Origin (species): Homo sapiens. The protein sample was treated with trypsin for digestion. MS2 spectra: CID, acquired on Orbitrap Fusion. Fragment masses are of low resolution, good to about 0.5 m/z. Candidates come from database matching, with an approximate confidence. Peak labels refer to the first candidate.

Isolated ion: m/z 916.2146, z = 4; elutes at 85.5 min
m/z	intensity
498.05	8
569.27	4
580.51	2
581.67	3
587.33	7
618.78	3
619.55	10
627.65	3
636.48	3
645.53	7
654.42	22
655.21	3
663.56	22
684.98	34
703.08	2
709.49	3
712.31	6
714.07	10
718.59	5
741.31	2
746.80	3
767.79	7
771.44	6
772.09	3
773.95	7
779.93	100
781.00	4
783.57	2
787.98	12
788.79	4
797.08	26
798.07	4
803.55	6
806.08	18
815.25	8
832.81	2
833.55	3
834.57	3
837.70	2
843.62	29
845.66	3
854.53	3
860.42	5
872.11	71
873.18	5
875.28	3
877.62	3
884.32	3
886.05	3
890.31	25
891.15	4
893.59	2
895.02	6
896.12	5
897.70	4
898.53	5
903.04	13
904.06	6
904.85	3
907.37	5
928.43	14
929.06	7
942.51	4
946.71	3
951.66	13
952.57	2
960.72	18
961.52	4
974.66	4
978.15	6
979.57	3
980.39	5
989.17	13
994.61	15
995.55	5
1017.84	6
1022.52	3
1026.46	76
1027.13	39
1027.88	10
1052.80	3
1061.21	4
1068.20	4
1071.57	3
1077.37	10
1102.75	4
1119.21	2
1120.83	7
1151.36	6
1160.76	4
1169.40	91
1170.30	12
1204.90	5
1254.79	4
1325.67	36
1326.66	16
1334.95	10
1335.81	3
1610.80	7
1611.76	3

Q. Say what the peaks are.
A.
709.49	y3
994.61	y6
714.07	y7^2+
843.62	y10^2+
872.11	y11^2+
928.43	y12^2+
1077.37	y15^2+
1169.40	y17^2+
779.93	y17^3+
587.33	b6
741.31	b8
1325.67	b15
663.56	b15^2+
806.08	b18^2+
960.72	b21^2+
989.17	b22^2+
1334.95	b26^2+
890.31	b26^3+
797.08	b18-H2O^2+
951.66	b21-H2O^2+
995.55	y6 13C
1326.66	b15 13C

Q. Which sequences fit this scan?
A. SHMSGSPGPGGSNTAPSTPVIGGSDK[TMTpro]PGMEEK[TMTpro]
Estimated confidence: secure

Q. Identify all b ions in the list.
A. b6, b8, b15, b18, b21, b22 and b26.

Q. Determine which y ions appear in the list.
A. y3, y6, y7, y10, y11, y12, y15 and y17.